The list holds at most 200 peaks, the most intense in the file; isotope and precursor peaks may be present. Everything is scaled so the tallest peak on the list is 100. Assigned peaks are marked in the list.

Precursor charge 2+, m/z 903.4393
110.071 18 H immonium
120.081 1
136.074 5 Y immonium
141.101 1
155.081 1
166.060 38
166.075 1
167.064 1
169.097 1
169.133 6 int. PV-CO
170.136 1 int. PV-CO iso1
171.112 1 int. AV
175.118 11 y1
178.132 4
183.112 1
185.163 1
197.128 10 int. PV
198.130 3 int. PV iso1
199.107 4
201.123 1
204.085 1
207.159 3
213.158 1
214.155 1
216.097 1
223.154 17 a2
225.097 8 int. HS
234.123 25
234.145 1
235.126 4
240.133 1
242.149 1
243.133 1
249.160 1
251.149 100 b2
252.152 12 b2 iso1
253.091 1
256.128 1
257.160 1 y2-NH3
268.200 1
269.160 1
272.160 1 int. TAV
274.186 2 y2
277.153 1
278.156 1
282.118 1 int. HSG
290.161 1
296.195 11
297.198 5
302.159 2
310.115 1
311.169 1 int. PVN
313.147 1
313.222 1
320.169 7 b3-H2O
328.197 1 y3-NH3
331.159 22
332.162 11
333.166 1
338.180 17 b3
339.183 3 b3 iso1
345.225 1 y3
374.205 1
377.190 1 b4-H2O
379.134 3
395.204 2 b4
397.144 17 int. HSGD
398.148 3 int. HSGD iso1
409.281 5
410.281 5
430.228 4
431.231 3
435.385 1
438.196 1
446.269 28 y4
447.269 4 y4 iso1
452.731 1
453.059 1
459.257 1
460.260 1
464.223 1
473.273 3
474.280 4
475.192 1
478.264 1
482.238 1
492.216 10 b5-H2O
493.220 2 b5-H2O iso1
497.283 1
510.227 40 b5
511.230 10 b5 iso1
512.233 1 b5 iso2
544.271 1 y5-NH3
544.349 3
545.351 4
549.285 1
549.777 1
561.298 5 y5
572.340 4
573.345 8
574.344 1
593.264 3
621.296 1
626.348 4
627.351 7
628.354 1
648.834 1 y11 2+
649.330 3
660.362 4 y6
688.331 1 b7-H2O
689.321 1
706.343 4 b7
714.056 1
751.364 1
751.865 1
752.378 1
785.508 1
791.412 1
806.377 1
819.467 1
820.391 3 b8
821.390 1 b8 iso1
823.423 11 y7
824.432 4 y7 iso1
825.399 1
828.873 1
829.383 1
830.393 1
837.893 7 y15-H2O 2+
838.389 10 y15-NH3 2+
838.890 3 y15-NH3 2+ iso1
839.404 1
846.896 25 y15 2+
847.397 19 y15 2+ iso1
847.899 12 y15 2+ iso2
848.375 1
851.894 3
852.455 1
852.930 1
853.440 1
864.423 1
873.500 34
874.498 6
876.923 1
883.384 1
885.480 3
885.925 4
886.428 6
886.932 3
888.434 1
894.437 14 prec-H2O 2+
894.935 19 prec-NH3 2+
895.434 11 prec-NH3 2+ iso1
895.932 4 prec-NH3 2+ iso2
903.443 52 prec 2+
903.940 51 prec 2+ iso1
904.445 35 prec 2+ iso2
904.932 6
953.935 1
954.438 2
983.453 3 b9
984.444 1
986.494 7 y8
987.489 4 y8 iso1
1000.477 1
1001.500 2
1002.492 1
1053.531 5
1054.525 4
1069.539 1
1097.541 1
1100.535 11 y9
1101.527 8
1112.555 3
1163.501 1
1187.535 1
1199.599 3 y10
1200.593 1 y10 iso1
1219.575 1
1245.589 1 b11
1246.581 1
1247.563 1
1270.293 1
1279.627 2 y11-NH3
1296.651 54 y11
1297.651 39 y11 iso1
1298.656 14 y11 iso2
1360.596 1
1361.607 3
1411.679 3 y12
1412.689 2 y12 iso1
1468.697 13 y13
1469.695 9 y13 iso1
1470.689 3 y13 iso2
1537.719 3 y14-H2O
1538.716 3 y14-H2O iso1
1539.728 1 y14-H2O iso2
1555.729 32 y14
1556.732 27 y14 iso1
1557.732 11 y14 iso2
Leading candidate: IHSGDPVNYYVDTAVR, probability 99%
PTMs: none | Mass error: -5.7 ppm | Matched intensity: 71% | Backbone bonds with an ion: 15 of 15 | Source protein: Small ribosomal subunit protein uS3 (RPS3, P23396) | Residues: 158-173 | Taxon: Homo sapiens | Neutral mass: 1804.864 Da | Residues the ladder does not order: none

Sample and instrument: The sample is from Homo sapiens. Experimental condition: material: colorectal tissue, microdissected cells (FFPE); clinical group: adenoma. Method used for fragmentation: HCD.